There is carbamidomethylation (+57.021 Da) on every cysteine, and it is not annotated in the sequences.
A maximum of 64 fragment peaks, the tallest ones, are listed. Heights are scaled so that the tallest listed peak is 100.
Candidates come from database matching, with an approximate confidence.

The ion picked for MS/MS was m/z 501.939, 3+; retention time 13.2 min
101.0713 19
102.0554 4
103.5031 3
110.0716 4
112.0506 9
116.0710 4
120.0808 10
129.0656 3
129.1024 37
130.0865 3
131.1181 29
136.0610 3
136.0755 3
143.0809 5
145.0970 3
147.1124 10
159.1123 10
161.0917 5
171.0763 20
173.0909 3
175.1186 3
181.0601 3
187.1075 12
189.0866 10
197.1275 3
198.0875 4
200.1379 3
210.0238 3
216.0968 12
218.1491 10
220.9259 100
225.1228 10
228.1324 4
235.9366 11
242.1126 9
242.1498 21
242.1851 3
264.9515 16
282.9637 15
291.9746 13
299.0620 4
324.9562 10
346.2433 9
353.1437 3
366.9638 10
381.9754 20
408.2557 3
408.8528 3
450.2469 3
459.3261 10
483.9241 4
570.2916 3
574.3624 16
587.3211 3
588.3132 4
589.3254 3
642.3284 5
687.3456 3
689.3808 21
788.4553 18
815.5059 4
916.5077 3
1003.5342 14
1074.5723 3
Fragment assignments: 101.0713 Imm-Q, 129.1024 y1-H2O, 130.0865 y1-NH3, 147.1124 y1, 200.1379 y2-H2O, 218.1491 y2, 225.1228 b2-NH3, 242.1498 b2, 346.2433 y3, 450.2469 y8-NH3²⁺, 459.3261 y4, 570.2916 b6-H2O, 574.3624 y5, 588.3132 y11²⁺, 687.3456 y13-NH3²⁺, 689.3808 y6, 788.4553 y7, 916.5077 y8, 1003.5342 y9, 1074.5723 y10
Best hit: LQSTASQVDDLKAK (very strong)
Modifications: none | Calculated monoisotopic mass: 1502.7940 Da | Share of listed intensity explained: 35% | Bonds covered: 12 of 13 | From protein: Dynein axonemal heavy chain 17 (DNAH17, Q9UFH2) | Organism: Homo sapiens | Measured neutral mass: 1502.795 Da | Order taken from the database: L1-Q2

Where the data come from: The sample was prepared from Homo sapiens. Conditions of this sample: material: ejaculated spermatozoa. The proteins had been digested by trypsin. Acquired with HCD fragmentation.